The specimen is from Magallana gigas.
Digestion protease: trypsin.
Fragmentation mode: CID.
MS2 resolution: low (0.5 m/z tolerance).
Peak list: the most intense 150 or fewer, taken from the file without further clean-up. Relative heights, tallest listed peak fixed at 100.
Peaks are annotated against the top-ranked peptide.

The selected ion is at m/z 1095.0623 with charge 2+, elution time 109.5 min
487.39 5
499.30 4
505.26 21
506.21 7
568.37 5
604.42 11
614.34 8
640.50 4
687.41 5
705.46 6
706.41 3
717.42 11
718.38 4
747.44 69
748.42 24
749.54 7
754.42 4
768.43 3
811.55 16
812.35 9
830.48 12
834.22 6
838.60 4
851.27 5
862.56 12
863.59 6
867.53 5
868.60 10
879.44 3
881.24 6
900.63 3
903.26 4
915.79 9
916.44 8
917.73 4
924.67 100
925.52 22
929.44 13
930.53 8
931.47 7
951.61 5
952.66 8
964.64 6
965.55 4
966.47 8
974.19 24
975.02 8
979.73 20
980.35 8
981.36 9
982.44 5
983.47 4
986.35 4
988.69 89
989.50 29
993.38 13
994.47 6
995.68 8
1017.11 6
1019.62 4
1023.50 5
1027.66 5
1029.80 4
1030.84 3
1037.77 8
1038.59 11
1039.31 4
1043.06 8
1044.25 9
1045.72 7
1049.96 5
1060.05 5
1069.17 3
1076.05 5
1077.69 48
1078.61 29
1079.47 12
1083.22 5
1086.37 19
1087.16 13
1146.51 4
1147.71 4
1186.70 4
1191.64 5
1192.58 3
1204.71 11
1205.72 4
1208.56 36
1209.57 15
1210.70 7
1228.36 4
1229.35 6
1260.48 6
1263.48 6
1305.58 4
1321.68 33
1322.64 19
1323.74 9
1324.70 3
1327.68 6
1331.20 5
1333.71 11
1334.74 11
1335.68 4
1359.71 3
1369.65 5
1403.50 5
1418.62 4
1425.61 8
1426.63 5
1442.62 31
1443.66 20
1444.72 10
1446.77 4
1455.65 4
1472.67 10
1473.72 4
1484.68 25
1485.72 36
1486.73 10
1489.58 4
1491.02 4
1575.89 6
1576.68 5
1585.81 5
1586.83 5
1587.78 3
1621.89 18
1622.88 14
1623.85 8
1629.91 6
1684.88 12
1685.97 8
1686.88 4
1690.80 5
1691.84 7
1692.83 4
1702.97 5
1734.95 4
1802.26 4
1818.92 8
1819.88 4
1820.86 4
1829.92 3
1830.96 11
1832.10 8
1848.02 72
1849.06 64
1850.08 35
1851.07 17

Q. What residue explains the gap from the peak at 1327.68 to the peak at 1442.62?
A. Between the peaks lies a gap of 114.94, matching aspartate (D), for which the residue mass is 115.03.

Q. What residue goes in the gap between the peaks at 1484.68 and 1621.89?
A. They sit 137.21 apart, and that matches histidine (H) (residue mass 137.06).

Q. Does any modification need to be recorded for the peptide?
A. No modifications to list.

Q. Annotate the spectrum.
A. [(487.39, "y4"), (747.44, "y6 +FL"), (862.56, "y7 +D"), (993.38, "y8 +M"), (1208.56, "y10 +NT"), (1321.68, "y11 +L"), (1484.68, "y12 +Y"), (1621.89, "y13 +H"), (811.55, "y13(2+)"), (1848.02, "y15 +PE"), (924.67, "y15(2+)"), (988.69, "y16(2+) +K"), (568.37, "b5"), (705.46, "b6 +H"), (981.36, "b8 +YL"), (1327.68, "b11 +NTM"), (1442.62, "b12 +D"), (1830.96, "b15 +FLQ"), (1191.64, "y10-NH3"), (1829.92, "y15-H2O"), (687.41, "b6-H2O"), (1425.61, "b12-NH3"), (1684.88, "b14-H2O"), (1086.37, "parent-H2O(2+)"), (706.41, "b6 iso1"), (748.42, "y6 iso1"), (863.59, "y7 iso1"), (982.44, "b8 iso1"), (994.47, "y8 iso1"), (1192.58, "y10-NH3 iso1"), (1209.57, "y10 iso1"), (1322.64, "y11 iso1"), (1426.63, "b12-NH3 iso1"), (1443.66, "b12 iso1"), (1622.88, "y13 iso1"), (1685.97, "b14-H2O iso1"), (1832.10, "b15 iso1"), (1849.06, "y15 iso1")]

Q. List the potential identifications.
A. NVKPEHYLNTMDFLQAIR, very strong

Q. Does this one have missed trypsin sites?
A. Zero.

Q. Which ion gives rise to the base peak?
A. m/z 924.67 is labelled y15(2+), which refers to the last 15 residues (PEHYLNTMDFLQAIR), charge 2+.

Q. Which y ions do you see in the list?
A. y4, y6, y7, y8, y10, y11, y12, y13, y15 and y16.

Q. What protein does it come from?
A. Isocitrate dehydrogenase [NADP] (Q5QGY7), residues 426 to 443 (shared; other genes: 11).